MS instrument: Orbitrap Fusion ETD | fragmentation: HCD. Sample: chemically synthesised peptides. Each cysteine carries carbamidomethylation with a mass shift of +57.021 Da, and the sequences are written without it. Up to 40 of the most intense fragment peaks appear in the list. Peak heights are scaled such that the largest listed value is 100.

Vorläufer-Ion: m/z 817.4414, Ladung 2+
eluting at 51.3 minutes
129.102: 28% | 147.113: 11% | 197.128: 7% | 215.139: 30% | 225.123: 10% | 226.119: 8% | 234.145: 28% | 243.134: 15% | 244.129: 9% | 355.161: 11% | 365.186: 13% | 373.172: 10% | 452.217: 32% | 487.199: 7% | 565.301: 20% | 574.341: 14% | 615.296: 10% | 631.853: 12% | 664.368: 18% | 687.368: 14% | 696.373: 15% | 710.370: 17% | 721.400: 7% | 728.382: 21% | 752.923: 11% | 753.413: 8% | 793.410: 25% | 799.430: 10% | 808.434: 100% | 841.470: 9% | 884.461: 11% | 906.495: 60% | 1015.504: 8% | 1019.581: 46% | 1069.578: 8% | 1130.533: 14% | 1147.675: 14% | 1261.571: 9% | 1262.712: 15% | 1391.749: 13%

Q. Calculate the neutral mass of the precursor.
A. 1632.868 Da; that is (m/z − 1.00728) times 2.

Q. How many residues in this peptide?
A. Residues: 14.

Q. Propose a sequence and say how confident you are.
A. EIEDKILEVLSMSK (confidence 99%)

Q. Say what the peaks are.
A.
  808.43 prec-H2O 2+
  906.50 y8
  1019.58 y9
  452.22 y4
  215.14 a2
  129.10 y1-H2O
  234.15 y2
  793.41 y7
  728.38 b6
  565.30 y5
  664.37 y6
  710.37 b6-H2O
  243.13 b2
  696.37 y12 2+
  1262.71 y11
  687.37 y12-H2O 2+
  574.34 y10 2+
  1147.68 y10
  1391.75 y12
  365.19 y3
  631.85 y11 2+
  147.11 y1
  752.92 y13 2+
  225.12 b2-H2O
  615.30 b5
  244.13 int DK
  841.47 b7
  1069.58 b9
  753.41 y13 2+ iso1
  487.20 b4
Likely also present: GDSLMDMYTLNFAR, 2+, precursor 817.37. Ions: b4 373.17, y6 721.40, y7 884.46, y8 1015.50, y9 1130.53, y10 1261.57